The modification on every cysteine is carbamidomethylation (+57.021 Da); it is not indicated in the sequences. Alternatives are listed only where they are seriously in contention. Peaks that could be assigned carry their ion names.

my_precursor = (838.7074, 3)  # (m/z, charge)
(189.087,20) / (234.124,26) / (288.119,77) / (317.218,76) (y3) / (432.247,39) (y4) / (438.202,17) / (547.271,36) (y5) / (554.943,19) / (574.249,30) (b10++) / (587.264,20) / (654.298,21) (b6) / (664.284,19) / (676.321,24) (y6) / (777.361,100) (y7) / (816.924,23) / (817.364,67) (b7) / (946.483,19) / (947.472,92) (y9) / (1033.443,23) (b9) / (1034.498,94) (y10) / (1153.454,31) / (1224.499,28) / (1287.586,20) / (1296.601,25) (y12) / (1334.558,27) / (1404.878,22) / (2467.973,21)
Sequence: M(ox)GIQHAYSENADFSGLTEDN(deam)GLK, almost certain
Mods: oxidation on M1 and deamidation on N20 | Molecular formula: C106H160N28O41S | Calculated mass: 2513.1016 Da | Precursor error: -0.5 ppm | Cleavages seen: 12 of 22 | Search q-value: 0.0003 | Protein match: Thyroxine-binding globulin (SERPINA7, P05543) | Residues the ladder does not order: M1-A6, S8-E9, D12-F13, G15-L16, G21-K23

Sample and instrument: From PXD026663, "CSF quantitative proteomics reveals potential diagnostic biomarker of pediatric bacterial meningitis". Species: Homo sapiens. Sample details: material: cerebrospinal fluid. Peptides were generated by digestion with trypsin. Measured on Q Exactive. Fragment peaks have been charge-reduced to 1+ wherever their charge could be determined.